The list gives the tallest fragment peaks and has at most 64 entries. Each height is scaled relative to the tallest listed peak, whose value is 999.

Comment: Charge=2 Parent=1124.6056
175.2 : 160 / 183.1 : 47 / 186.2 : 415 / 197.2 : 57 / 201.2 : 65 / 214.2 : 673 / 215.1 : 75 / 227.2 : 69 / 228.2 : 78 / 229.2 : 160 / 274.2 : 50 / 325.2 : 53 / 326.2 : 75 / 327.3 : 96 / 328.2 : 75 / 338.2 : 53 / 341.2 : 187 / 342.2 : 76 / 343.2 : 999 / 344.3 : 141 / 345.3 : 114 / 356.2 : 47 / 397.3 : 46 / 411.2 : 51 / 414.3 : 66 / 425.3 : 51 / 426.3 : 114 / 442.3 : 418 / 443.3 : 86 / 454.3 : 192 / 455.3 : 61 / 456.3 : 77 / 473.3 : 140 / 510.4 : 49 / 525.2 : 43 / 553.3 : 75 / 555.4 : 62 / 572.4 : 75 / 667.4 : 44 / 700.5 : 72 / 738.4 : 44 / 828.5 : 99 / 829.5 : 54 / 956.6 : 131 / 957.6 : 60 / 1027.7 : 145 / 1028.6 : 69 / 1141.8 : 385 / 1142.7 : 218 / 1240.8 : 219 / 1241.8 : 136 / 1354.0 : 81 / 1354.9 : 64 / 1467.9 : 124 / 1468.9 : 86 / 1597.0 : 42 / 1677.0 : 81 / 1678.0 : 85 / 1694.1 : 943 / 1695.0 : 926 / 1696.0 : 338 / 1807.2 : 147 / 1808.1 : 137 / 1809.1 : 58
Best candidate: NVEVLPENLVNAQQQVQAVR
Reliability: 0.99
Other candidates: none
Modifications: none
Elemental formula: C96H162N30O32
Calculated mass: 2247.1971 Da
Backbone bonds with an ion: 18 of 19
Observed mass: 2247.197 Da
What each peak is: y1 +R at 175.2; y2 +V at 274.2; y3 +A at 345.3; y4 +Q at 473.3; y5 +V at 572.4; y6 +Q at 700.5; y7 +Q at 828.5; y8 +Q at 956.6; y9 +A at 1027.7; y10 +N at 1141.8; y11 +V at 1240.8; y12 +L at 1354.0; y13 +N at 1467.9; y14 +E at 1597.0; y15 +P at 1694.1; y16 +L at 1807.2; b2 +NV at 214.2; b3 +E at 343.2; b4 +V at 442.3; b15 at 1677.0; y3-H2O at 327.3; y4-NH3 at 456.3; b2-NH3 at 197.2; b3-H2O at 325.2; b3-NH3 at 326.2; b4-NH3 at 425.3; a2 at 186.2; a4 at 414.3; b4 13C at 443.3; y7 13C at 829.5; y8 13C at 957.6; y9 13C at 1028.6; y10 13C at 1142.7; y11 13C at 1241.8; y12 13C at 1354.9; y13 13C at 1468.9; b15 13C at 1678.0; y15 13C at 1695.0; y16 13C at 1808.1

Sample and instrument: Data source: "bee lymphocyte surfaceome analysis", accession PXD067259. Material from Apis mellifera was analysed. The study maps the cell surface proteome (surfaceome) of honey bee hemocytes to catalogue proteins that mediate immune cell interactions. Hemocytes were shaved with trypsin to release surface peptides, which were analysed by shotgun proteomics alongside transcriptomics. Recorded for this sample: material: hemocytes; extract: cell-surface tryptic shaving peptides. Protease: trypsin. Spectra were recorded on Orbitrap Exploris 240 using HCD fragmentation. Fragment masses are of low resolution, good to about 0.5 m/z.